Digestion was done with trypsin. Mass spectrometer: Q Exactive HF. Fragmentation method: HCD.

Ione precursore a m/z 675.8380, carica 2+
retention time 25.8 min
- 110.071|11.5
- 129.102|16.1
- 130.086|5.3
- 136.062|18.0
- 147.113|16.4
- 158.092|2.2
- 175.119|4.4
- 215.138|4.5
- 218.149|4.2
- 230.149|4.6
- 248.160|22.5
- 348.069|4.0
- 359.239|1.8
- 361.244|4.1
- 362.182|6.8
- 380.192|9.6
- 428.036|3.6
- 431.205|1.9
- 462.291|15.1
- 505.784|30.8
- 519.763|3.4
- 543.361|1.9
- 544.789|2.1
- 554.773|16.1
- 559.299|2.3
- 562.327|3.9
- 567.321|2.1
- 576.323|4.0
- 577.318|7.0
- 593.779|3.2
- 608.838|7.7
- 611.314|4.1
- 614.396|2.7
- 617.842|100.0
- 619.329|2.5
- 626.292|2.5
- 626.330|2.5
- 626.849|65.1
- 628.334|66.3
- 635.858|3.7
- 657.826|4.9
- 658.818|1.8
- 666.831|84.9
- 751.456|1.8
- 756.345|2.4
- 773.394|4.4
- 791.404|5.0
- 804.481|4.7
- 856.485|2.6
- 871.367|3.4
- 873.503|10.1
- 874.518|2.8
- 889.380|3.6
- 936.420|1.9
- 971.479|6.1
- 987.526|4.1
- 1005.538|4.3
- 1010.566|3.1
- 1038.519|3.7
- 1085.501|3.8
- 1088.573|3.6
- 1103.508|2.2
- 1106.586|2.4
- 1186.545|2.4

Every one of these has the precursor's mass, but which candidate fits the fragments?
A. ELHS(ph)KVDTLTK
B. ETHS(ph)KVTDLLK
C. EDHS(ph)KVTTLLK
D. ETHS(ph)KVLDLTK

A: ELHS(ph)KVDTLTK. For the b and y ions, the match counts are 12 for A, 2 for B, 3 for C and 5 for D.

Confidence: 0.99
Interpreted peaks:
m/z 147.113: y1
m/z 248.160: y2
m/z 361.244: y3
m/z 462.291: y4
m/z 577.318: y5
m/z 804.481: y7
m/z 971.479: y8
m/z 554.773: y9^2
m/z 611.314: y10^2
m/z 380.192: b3
m/z 889.380: b7
m/z 1103.508: b9
m/z 129.102: y1-H2O
m/z 130.086: y1-NH3
m/z 230.149: y2-H2O
m/z 873.503: y8-H3PO4
m/z 1010.566: y9-H3PO4
m/z 505.784: y9-H3PO4^2
m/z 562.327: y10-H3PO4^2
m/z 362.182: b3-H2O
m/z 756.345: b6-H2O
m/z 791.404: b7-H3PO4
m/z 871.367: b7-H2O
m/z 1005.538: b9-H3PO4
m/z 1085.501: b9-H2O
m/z 1106.586: b10-H3PO4
m/z 1186.545: b10-H2O
m/z 593.779: b10-H2O^2
m/z 215.138: a2
m/z 626.849: precursor-H3PO4^2
m/z 666.831: precursor-H2O^2
m/z 110.071: Imm-H